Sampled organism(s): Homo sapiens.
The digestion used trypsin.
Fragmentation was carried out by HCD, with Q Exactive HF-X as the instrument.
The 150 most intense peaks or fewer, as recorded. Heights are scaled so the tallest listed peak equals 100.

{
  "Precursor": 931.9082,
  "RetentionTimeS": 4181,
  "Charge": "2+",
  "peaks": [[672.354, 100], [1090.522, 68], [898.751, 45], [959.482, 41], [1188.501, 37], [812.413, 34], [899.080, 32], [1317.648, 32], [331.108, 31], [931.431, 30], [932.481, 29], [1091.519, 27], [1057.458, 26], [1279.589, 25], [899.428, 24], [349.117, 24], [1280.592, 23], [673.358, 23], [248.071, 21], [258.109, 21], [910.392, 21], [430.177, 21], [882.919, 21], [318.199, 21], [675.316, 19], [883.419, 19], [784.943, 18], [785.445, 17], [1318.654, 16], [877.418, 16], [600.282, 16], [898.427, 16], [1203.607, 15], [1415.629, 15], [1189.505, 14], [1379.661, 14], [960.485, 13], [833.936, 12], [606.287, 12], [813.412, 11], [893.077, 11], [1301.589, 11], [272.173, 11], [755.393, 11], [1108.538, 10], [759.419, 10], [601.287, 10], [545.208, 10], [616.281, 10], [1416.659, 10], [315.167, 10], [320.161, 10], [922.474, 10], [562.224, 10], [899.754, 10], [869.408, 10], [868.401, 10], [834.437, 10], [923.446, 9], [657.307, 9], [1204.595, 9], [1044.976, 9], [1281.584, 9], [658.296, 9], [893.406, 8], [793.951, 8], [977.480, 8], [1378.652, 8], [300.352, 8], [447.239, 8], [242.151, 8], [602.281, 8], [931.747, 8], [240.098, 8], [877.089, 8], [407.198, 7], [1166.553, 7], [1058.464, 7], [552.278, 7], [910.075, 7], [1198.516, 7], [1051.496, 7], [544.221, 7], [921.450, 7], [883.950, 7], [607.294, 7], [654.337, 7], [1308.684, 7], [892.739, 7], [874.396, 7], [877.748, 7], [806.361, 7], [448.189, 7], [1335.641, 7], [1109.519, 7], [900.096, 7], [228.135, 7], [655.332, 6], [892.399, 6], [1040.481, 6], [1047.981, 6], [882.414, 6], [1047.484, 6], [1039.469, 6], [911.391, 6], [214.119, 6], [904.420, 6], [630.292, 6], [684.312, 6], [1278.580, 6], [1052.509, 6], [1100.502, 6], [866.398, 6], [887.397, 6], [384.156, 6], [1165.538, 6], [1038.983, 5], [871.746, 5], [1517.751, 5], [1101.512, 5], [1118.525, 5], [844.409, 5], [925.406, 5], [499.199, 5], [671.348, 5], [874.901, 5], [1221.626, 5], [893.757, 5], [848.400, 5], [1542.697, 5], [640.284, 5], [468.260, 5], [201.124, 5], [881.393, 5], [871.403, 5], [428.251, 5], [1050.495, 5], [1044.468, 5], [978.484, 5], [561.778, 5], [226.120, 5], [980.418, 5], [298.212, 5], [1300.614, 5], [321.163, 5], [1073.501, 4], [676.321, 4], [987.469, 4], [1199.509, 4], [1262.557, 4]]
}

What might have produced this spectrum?
SC[Carbamidomethyl]TVNIMFGT[Phospho]PQEHR[Label:13C(6)]
Conf.: 0.99
Other candidates: none

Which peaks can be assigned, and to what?
201.12	internal TV
214.12	internal VN
226.12	internal PQ
228.14	internal NI
240.10	internal QE-18
248.07	b2
258.11	internal QE
315.17	internal TVN
318.20	y2
331.11	b3-18
349.12	b3
428.25	internal TVNI
430.18	b4-18
447.24	y3
448.19	b4
544.22	b5-18
545.21	b5-17
562.22	b5
654.34	y5-18
655.33	y5-17
657.31	b6-18
658.30	b6-17
672.35	y5
673.36	y5+i
675.32	b6
676.32	b6+i
755.39	y6-98
806.36	b7
812.41	y7-98
813.41	y7-98+i
882.92	prec-98(2+)
883.42	prec-98(2+)+i
910.39	y7
911.39	y7+i
959.48	y8-98
960.49	y8-98+i
1057.46	y8
1058.46	y8+i
1090.52	y9-98
1091.52	y9-98+i
1188.50	y9
1189.51	y9+i
1203.61	y10-98
1301.59	y10
1317.65	y11-98
1318.65	y11-98+i
1415.63	y11
1517.75	y13-98

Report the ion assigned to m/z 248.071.
The peak at m/z 248.071 belongs to b2, i.e. the first 2 residues (SC), charge 1+.